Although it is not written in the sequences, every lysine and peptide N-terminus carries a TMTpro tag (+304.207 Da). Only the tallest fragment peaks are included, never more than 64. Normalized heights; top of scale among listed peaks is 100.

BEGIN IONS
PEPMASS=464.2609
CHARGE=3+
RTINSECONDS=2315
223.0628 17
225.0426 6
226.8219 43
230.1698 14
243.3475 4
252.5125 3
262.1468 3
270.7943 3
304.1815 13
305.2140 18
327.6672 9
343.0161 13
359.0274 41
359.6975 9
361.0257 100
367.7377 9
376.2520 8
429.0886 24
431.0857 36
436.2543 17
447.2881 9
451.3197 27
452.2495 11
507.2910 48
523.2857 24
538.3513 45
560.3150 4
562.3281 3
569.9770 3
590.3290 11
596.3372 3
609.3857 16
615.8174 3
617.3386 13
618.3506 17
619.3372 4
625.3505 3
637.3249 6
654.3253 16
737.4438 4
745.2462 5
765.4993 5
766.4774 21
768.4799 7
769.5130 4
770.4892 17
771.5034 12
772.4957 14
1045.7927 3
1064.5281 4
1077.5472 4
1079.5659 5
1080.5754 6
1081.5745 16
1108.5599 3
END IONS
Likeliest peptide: MAM[Oxidation]QASK 65%; or M[Oxidation]AMQASK 35%
The doubt is over which residue is modified.
Protein: RNA signal recognition particle (ybaA, Q6MH99)
Position in protein: 23-29
Annotated peaks (best match): y1 = 451.3197; y2 = 538.3513; y3 = 609.3857; y4 = 737.4438; b1 = 436.2543; b2 = 507.2910; b3 = 654.3253; b3-CH4SO = 590.3290; whole tag = 305.2140

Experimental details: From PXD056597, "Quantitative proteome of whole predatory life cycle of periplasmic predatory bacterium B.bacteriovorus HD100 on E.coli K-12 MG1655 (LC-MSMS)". The sample was taken from Bdellovibrio bacteriovorus HD100. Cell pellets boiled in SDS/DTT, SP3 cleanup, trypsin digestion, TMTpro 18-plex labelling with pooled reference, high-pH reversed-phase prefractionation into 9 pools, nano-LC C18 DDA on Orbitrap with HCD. Recorded for this sample: strain: HD100 and K-12 MG1655; material: cell pellet; genotype: wild type; medium: Ca/HEPES buffer. Digestion enzyme: trypsin. The instrument in this experiment was Orbitrap Fusion Lumos.